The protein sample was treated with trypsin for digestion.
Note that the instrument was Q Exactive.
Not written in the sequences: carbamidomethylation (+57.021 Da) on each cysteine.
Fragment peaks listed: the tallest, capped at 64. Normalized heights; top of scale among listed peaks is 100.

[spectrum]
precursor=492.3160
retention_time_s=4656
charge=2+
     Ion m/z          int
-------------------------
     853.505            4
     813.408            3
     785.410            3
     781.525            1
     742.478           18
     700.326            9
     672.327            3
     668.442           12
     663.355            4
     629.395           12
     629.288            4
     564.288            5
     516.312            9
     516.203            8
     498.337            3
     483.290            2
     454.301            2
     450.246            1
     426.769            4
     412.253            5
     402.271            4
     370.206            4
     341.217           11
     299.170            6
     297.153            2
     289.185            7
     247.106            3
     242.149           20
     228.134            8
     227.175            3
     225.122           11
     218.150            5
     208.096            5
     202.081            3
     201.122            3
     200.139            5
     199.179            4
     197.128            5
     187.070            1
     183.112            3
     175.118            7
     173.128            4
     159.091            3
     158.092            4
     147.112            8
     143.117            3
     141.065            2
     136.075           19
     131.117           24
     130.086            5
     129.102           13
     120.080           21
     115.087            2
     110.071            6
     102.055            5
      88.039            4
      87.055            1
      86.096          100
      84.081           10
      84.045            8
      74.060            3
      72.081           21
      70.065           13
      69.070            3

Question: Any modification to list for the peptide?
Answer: No reportable modification.

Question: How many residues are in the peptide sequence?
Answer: The peptide is 9 residues long.

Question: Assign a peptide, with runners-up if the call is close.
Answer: LQIINLAAK 99%

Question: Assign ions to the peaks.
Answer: imm(Q-NH3) 84.045, imm(K-NH3) 84.081, imm(L/I) 86.096, imm(N) 87.055, y1-H2O 129.102, y1-NH3 130.086, y1 147.112, int II-CO 199.179, y2-H2O 200.139, y2-NH3 201.122, y2 218.150, b2-NH3 225.122, int II 227.175, int IN 228.134, b2 242.149, y3 289.185, int NLA 299.170, int IIN 341.217, int NLAA 370.206, y4 402.271, int INLA 412.253, int IINL 454.301, y5 516.312, y6 629.395, y7 742.478, y8-NH3 853.505